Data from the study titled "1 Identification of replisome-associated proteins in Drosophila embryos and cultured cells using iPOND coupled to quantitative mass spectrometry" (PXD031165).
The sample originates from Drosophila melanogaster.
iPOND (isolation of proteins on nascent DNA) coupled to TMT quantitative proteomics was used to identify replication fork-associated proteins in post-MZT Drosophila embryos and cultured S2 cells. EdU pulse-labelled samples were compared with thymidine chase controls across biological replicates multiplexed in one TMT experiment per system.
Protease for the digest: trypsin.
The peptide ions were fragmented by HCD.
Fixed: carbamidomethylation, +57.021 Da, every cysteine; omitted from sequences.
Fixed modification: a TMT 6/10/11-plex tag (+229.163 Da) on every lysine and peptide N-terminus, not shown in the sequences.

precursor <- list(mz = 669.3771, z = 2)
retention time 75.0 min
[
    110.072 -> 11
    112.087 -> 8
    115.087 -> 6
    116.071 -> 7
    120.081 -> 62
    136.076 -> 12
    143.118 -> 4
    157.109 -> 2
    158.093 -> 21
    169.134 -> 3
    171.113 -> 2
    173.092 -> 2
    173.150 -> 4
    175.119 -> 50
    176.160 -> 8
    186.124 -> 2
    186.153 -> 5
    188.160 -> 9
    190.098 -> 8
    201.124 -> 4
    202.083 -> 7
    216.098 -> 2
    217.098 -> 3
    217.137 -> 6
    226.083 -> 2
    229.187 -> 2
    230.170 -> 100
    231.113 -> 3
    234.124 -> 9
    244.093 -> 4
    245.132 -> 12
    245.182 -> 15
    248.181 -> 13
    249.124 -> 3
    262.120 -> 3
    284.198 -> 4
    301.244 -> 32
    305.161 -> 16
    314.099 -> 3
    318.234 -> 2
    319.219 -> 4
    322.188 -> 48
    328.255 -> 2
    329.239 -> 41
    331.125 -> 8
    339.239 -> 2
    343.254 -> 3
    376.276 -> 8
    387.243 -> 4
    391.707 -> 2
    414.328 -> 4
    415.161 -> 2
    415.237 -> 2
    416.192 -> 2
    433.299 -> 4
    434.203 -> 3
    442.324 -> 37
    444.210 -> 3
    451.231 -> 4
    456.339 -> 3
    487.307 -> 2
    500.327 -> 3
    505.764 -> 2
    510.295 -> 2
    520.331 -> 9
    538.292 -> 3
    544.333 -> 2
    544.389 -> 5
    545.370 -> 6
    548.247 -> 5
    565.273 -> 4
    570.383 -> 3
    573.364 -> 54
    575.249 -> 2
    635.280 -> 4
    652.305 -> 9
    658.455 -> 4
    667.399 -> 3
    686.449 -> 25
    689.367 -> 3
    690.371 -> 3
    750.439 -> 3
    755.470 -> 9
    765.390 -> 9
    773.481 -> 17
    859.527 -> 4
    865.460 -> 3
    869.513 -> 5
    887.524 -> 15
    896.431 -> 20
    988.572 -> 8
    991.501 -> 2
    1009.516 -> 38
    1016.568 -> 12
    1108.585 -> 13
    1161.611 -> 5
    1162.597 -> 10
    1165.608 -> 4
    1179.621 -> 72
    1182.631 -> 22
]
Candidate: VLMISNEFR, probability 99%
Mods: only the fixed ones | Monoisotopic mass: 1336.7376 Da | Precursor error: +1.5 ppm | Share of listed intensity explained: 67% | Bond coverage: 8 of 8 | Observed mass: 1336.740 Da | Residues whose order the peaks leave open: none
Peak identities: {"175.119": "y1", "322.188": "y2", "451.231": "y3", "565.273": "y4", "652.305": "y5", "765.390": "y6", "896.431": "y7", "1009.516": "y8", "329.239": "b1", "442.324": "b2", "573.364": "b3", "686.449": "b4", "773.481": "b5", "887.524": "b6", "1016.568": "b7", "157.109": "y1-H2O", "158.093": "y1-NH3", "305.161": "y2-NH3", "434.203": "y3-NH3", "548.247": "y4-NH3", "635.280": "y5-NH3", "991.501": "y8-H2O", "755.470": "b5-H2O", "869.513": "b6-H2O", "301.244": "a1", "414.328": "a2", "545.370": "a3", "658.455": "a4", "859.527": "a6", "988.572": "a7", "201.124": "int IS", "202.083": "int SN", "216.098": "int NE-CO", "217.137": "int LM-CO", "226.083": "int NE-H2O", "244.093": "int NE", "245.132": "int LM", "331.125": "int SNE", "444.210": "int ISNE", "112.087": "imm R-NH3", "120.081": "imm F", "230.170": "cleaved tag"}